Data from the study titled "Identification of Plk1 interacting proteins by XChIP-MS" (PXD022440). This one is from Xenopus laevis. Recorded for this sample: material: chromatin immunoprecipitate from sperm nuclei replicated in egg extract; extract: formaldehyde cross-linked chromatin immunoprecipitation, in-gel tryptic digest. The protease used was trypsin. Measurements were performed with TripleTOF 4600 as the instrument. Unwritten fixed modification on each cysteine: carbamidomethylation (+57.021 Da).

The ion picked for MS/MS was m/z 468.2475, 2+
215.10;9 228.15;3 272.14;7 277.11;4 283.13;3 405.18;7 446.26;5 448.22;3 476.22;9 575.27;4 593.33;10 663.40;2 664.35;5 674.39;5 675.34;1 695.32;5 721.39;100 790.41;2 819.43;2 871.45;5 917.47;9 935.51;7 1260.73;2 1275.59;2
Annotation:
| m/z | ion |
|---|---|
| 215.10 | b2 |
| 446.26 | y4 |
| 593.33 | y5 |
| 664.35 | y6 |
| 721.39 | y7 |
Rank 1: DVGAFEAVK - 0.99
Formula: C42H66N10O14
Precursor mass error: +4.8 ppm
Intensity explained: 61%
Cleavages seen: 4 of 8
Measured neutral mass: 934.480 Da
Stretches of unproven order: D1-V2, E6-K9